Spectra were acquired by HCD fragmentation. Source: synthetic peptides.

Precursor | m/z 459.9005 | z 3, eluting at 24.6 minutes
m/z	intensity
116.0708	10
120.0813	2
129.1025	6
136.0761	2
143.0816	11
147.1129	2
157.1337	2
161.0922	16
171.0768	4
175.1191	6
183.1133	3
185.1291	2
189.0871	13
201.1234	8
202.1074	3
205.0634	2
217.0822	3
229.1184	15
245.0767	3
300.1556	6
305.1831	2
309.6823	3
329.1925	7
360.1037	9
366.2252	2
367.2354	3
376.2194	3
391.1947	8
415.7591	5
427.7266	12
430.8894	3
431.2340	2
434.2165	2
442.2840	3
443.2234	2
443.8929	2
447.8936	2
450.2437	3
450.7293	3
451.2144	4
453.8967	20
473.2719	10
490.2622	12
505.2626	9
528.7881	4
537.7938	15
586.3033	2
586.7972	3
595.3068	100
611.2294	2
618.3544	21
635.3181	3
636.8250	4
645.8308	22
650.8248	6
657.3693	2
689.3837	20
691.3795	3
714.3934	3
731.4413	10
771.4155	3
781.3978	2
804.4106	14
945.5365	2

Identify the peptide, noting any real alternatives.
STDEDVIKVSER (prob. 0.99)

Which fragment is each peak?
a2+ at 161.09 | b2-H2O+ at 171.08 | y1+ at 175.12 | b2+ at 189.09 | int. TD at 217.08 | int. DE at 245.08 | y5++ at 309.68 | int. DED at 360.10 | y6++ at 366.23 | y3+ at 391.19 | y7++ at 415.76 | y11+++ at 430.89 | precursor-H2O+++ at 453.90 | y8++ at 473.27 | y4+ at 490.26 | y9-H2O++ at 528.79 | y9++ at 537.79 | y10-H2O++ at 586.30 | y10-NH3++ at 586.80 | y10++ at 595.31 | y5+ at 618.35 | y11-H2O++ at 636.83 | y11++ at 645.83 | y6+ at 731.44 | y8+ at 945.54